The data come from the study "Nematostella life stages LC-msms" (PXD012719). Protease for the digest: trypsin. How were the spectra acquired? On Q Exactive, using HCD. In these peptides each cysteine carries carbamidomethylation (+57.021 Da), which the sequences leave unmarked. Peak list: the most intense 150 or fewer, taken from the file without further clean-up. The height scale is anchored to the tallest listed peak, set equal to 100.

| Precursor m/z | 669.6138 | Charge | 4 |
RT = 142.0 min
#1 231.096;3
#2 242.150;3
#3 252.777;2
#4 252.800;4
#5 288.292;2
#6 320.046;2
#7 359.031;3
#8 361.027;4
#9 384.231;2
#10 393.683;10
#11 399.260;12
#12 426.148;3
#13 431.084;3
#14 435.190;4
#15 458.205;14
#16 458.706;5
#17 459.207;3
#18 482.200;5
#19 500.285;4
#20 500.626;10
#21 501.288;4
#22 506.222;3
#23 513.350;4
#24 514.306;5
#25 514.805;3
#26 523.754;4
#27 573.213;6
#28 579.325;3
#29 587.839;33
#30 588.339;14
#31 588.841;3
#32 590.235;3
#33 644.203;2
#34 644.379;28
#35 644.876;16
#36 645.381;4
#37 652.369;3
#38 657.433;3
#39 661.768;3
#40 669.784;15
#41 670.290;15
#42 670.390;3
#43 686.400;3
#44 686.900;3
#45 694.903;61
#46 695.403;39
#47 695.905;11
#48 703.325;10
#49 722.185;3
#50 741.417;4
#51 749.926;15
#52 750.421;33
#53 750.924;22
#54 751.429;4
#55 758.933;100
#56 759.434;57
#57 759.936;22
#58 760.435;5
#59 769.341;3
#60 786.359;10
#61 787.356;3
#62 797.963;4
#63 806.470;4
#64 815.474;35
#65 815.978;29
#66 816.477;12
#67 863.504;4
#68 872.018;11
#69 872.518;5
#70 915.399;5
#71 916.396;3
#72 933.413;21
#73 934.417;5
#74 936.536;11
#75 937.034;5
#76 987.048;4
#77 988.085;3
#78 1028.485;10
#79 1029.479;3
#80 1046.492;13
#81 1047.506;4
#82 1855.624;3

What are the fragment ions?
231.10 [TE internal], 242.15 [IQ internal], 399.26 [y6^2], 426.15 [b4-17], 506.22 [FTEQ internal], 513.35 [y4], 514.31 [y8^2], 514.81 [y8^2+i], 573.21 [b5-17], 579.33 [y9-17^2], 587.84 [y9^2], 588.34 [y9^2+i], 588.84 [y9^2+2i], 590.24 [b5], 644.38 [y10^2], 644.88 [y10^2+i], 645.38 [y10^2+2i], 694.90 [y11^2], 695.40 [y11^2+i], 695.91 [y11^2+2i], 703.33 [b6], 749.93 [y12-18^2], 750.42 [y12-17^2], 750.92 [y12-17^2+i], 751.43 [y12-17^2+2i], 758.93 [y12^2], 759.43 [y12^2+i], 759.94 [y12^2+2i], 760.44 [y12^2+3i], 786.36 [b7-18], 787.36 [b7-18+i], 806.47 [y13-18^2], 815.47 [y13^2], 815.98 [y13^2+i], 816.48 [y13^2+2i], 863.50 [y14-17^2], 872.02 [y14^2], 872.52 [y14^2+i], 915.40 [b8-18], 916.40 [b8-18+i], 933.41 [b8], 934.42 [b8+i], 936.54 [y15^2], 937.03 [y15^2+i], 1028.49 [b9-18], 1046.49 [b9]

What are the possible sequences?
QGPCFLTELIQTIFTEQRPKIR (prob. 0.99)

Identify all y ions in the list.
y4, y6, y8, y9, y10, y11, y12, y13, y14 and y15.

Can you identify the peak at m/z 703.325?
m/z 703.325 is due to b6, that is, the first 6 residues (QGPCFL), charge 1+.

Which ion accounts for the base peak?
m/z 758.933: y12^2, the last 12 residues (QTIFTEQRPKIR), charge 2+.